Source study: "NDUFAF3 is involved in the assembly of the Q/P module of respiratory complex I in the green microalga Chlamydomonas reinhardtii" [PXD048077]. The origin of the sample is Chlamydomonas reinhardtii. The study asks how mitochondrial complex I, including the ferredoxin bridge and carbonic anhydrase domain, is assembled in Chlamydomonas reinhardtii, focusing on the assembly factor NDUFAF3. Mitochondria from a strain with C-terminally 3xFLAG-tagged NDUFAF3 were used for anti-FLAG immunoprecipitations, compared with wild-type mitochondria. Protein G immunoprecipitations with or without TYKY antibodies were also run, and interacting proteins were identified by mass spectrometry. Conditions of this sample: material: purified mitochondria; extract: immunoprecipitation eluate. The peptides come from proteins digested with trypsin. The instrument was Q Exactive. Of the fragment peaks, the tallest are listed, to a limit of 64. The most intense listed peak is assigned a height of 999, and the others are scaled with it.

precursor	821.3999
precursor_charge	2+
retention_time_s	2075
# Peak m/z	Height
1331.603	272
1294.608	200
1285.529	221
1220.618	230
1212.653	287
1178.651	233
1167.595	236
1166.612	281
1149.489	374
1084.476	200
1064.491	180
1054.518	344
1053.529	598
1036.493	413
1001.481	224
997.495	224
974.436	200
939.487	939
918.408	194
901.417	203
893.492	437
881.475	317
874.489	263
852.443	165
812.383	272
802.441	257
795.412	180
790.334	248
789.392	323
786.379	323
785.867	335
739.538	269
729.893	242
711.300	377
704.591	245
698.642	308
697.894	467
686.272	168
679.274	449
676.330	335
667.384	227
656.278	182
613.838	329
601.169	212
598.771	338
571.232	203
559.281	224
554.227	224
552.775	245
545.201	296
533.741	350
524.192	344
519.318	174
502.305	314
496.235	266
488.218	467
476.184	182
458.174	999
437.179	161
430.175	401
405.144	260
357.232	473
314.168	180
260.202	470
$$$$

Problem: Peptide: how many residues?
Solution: Residue count: 16.

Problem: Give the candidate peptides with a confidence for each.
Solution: AMSDALNSGEFATSLK (confidence 99%)

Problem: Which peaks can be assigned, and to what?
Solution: 260.202 = y2 | 405.144 = b4 | 458.174 = b5-18 | 476.184 = b5 | 519.318 = y5 | 686.272 = b7-17 | 785.867 = y15^2 | 790.334 = b8 | 795.412 = y7 | 812.383 = prec-18^2 | 852.443 = y8 | 939.487 = y9 | 1036.493 = y10-17 | 1053.529 = y10 | 1166.612 = y11 | 1220.618 = y12-17

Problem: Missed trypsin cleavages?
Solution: None present.

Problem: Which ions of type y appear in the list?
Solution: y2, y5, y7, y8, y9, y10, y11 and y15.